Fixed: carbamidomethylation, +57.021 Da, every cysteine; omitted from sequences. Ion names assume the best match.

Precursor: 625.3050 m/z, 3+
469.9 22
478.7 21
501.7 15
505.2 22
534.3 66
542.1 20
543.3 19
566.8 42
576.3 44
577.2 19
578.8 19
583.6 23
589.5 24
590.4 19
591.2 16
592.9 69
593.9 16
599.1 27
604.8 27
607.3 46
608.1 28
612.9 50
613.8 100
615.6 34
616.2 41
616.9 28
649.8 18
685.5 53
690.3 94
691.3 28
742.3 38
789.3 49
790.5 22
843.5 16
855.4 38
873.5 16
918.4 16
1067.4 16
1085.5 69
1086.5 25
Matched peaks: 469.9 = b9-H2O^2+; 478.7 = b9^2+; 505.2 = y4; 534.3 = b10-H2O^2+; 542.1 = b5; 566.8 = y10^2+; 576.3 = y5; 577.2 = y5 iso1; 592.9 = b11^2+; 649.8 = b12^2+; 685.5 = b13^2+; 690.3 = y6; 691.3 = y6 iso1; 742.3 = b7 or b14^2+; 789.3 = y7; 790.5 = y7 iso1; 843.5 = y15-H2O^2+; 855.4 = b8; 918.4 = y8; 1067.4 = b10-H2O; 1085.5 = b10; 1086.5 = b10 iso1
Putative IDs: {"LGELEAELTEVNANDEK": 0.99}
Modifications: none; Chemical formula: C78H128N20O33; Theoretical neutral mass: 1872.8953 Da; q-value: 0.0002; Neutral mass: 1872.893 Da; Order not shown by the fragments: L1-E5, A6-E7, N14-K17

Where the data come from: Peptides were produced with trypsin as the protease. Fragmentation type: CID. MS2 resolution: low (0.5 m/z tolerance).